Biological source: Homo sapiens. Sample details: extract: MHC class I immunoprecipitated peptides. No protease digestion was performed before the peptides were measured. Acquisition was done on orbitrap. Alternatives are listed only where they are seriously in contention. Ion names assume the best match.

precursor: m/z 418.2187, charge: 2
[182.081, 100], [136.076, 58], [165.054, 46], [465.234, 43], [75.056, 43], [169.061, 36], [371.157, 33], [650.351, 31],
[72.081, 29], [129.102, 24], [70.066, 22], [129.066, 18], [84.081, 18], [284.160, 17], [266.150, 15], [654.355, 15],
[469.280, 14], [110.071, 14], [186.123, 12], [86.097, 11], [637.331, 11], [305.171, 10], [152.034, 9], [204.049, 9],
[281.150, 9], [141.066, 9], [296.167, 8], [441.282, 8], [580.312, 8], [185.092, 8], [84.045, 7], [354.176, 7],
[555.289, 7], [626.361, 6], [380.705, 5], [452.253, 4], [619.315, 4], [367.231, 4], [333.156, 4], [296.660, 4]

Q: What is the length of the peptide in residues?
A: Its length is 8 residues.

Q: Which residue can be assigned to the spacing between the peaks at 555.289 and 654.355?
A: The distance between the peaks is 99.066, which fits the residue mass of valine (V), 99.068.

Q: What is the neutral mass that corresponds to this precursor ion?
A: 834.423 Da, calculated as (m/z − 1.00728) × 2.

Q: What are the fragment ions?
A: {"182.081": "y1+", "281.150": "y2+", "465.234": "y4+", "650.351": "y6+", "555.289": "b6+", "654.355": "b7+", "380.705": "y7-H2O++", "169.061": "b2-NH3+", "354.176": "b4-NH3+", "637.331": "b7-NH3+", "626.361": "a7+", "185.092": "int PS", "186.123": "int GK", "266.150": "int PSV-H2O", "284.160": "int PSV", "70.066": "Imm-P", "72.081": "Imm-V", "84.045": "Imm-Q-NH3", "84.081": "Imm-K-NH3", "136.076": "Imm-Y"}

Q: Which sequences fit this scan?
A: GQGKPSVY
Reliability: fairly confident
Lower-ranked matches: none found